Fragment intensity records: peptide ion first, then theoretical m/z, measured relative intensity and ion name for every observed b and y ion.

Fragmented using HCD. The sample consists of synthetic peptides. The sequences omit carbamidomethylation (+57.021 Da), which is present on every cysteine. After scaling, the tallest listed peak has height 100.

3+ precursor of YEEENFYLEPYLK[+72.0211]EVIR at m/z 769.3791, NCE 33
175.119 19 y1+
288.203 10 y2+
293.113 13 b2+
358.719 4 y5++
387.271 10 y3+
422.156 8 b3+
496.792 2 y7++
516.314 20 y4+
545.319 33 y8++
551.198 3 b4+
665.241 7 b5+
716.430 42 y5+
812.310 17 b6+
829.514 47 y6+
975.373 6 b7+
992.578 30 y7+
1089.630 100 y8+
1218.673 14 y9+
1331.757 7 y10+

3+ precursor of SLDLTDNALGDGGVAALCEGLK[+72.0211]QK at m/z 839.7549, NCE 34
147.113 22 y1+
201.123 20 b2+
316.150 100 b3+
429.234 35 b4+
475.287 8 y3+
644.850 12 y11++
830.389 20 b8+
1189.625 8 y10+
1229.564 12 b13+

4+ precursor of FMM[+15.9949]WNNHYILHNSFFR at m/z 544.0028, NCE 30
175.119 27 y1+
279.116 17 b2+
322.187 6 y2+
404.198 43 y6++
426.152 12 b3+
460.741 10 y7++
469.256 24 y3+
517.283 28 y8++
556.288 46 y4+
583.287 40 y13+++
598.814 12 y9++
632.298 80 y14+++
667.344 32 y10++
670.331 100 y5+
675.979 48 y15+++
724.365 24 y11++
781.387 45 y12++
807.390 40 y6+
874.426 41 y13++
920.474 30 y7+
1033.558 20 y8+

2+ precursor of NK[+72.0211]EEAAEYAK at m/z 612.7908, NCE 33
147.113 100 y1+
218.150 24 y2+
315.166 53 b2+
381.213 20 y3+
510.256 14 y4+
652.330 18 y6+
781.373 50 y7+
910.415 89 y8+

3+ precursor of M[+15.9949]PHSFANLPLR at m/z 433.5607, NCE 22
175.119 4 y1+
193.132 15 y3++
249.674 3 y4++
288.203 8 y2+
308.631 3 b5++
344.150 4 b6++
385.256 100 y3+
401.171 18 b7++
457.713 5 b8++
498.340 8 y4+
612.383 6 y5+
616.255 3 b5+
687.292 5 b6+
801.335 25 b7+
914.419 2 b8+

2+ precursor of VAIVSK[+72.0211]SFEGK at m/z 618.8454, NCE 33
147.113 14 y1+
171.113 47 b2+
204.134 12 y2+
284.197 35 b3+
333.177 9 y3+
480.245 13 y4+
567.277 29 y5+
767.393 20 y6+
854.425 100 y7+
953.494 74 y8+
1066.578 30 y9+
1137.615 10 y10+

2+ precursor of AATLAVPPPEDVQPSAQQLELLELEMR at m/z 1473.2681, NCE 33
175.119 19 y1+
306.159 9 y2+
357.213 27 b4+
428.250 33 b5+
903.497 17 y7+
1113.060 14 y19++
1161.586 39 y20++
1210.112 100 y21++
1472.778 8 y12+
1473.758 8 b15+
1656.863 38 y14+
1883.990 9 y16+

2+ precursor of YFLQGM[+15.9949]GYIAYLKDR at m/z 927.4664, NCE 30
175.119 12 y1+
290.146 20 y2+
311.139 100 b2+
418.241 16 y3+
424.223 22 b3+
531.325 28 y4+
651.829 11 y11++
694.388 23 y5+
715.858 21 y12++
765.425 46 y6+
772.401 63 y13++
845.935 21 y14++
878.509 32 y7+
1041.573 12 y8+
1098.594 44 y9+
1245.630 6 y10+
1302.651 55 y11+
1430.710 11 y12+